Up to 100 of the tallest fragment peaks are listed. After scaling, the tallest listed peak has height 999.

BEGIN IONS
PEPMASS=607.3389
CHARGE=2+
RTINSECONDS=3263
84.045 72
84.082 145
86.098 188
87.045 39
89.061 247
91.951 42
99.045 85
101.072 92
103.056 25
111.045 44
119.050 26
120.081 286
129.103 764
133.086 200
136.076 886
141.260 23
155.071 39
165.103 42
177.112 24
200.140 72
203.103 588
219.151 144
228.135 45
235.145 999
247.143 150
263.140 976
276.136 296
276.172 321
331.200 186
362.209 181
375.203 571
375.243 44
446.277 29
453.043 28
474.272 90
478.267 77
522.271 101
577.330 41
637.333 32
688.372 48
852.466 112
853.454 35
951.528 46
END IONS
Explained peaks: 203.10 [y2 +PS] | 331.20 [y3 +K] | 478.27 [y4 +F] | 577.33 [y5 +V] | 852.47 [y7 +FQ] | 951.53 [y8 +V] | 263.14 [b2 +VY] | 362.21 [b3 +V] | 637.33 [b5 +FQ] | 688.37 [y6-17] | 235.15 [a2] | 200.14 [internal QV-28] | 219.15 [internal VF-28] | 228.14 [internal QV] | 247.14 [internal VF] | 276.14 [internal FQ] | 276.17 [internal FK] | 375.20 [internal VFQ] | 375.24 [internal VFK] | 474.27 [internal VFQV] | 522.27 [internal FQVF] | 84.05 [immonium Q-17] | 84.08 [immonium K-17] | 101.07 [immonium Q] | 120.08 [immonium F] | 136.08 [immonium Y]
Candidates, best first:
  VYVFQVFKPS (99%)
Mods: none
Precursor error: +7.4 ppm
Share of listed intensity explained: 78%
Backbone bonds with an ion: 6 of 9
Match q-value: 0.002
Protein: PH domain-containing protein DDB_G0275795 (DDB_G0275795, Q1ZXL0)
Observed mass: 1212.663 Da
Cleavage: one end was not made by the enzyme
Order not shown by the fragments: V1-Y2, F4-Q5, P9-S10

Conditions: Sample: Dictyostelium discoideum. Protein cleavage by trypsin. The measurements used Q Exactive as the mass spectrometer and HCD for fragmentation.